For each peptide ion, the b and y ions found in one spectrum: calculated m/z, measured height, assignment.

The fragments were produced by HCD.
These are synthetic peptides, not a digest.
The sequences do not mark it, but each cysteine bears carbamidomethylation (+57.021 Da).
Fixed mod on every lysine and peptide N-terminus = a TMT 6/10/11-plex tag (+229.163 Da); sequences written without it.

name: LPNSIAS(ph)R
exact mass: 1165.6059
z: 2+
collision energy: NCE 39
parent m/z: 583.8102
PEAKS
175.119 | 16 [y1]
343.254 | 100 [b1]
440.307 | 2 [b2]
554.350 | 17 [b3]
641.382 | 38 [b4]
754.466 | 14 [b5]
825.503 | 3 [b6]
//

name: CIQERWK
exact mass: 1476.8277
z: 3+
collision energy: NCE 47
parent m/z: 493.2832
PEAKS
359.732 | 7 [y3^2]
376.276 | 61 [y1]
390.201 | 100 [b1]
424.253 | 1 [y4^2]
458.747 | 6 [b5^2]
488.282 | 3 [y5^2]
503.285 | 34 [b2]
544.824 | 4 [y6^2]
562.355 | 33 [y2]
631.344 | 19 [b3]
760.386 | 12 [b4]
//

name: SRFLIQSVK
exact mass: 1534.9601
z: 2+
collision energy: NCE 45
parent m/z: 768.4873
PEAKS
317.202 | 36 [b1]
376.276 | 100 [y1]
473.303 | 42 [b2]
475.344 | 27 [y2]
531.319 | 7 [b7^2]
562.376 | 32 [y3]
620.372 | 12 [b3]
690.435 | 27 [y4]
733.456 | 20 [b4]
803.519 | 15 [y5]
846.540 | 22 [b5]
916.603 | 12 [y6]
974.598 | 7 [b6]
1061.630 | 14 [b7]
1063.671 | 8 [y7]
1160.699 | 12 [b8]
//

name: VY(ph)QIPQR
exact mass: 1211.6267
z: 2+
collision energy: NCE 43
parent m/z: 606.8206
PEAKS
175.119 | 100 [y1]
303.178 | 5 [y2]
329.239 | 28 [b1]
400.230 | 70 [y3]
513.314 | 9 [y4]
572.268 | 26 [b2]
641.373 | 5 [y5]
700.327 | 71 [b3]
813.411 | 29 [b4]
884.403 | 10 [y6]
910.464 | 1 [b5]
//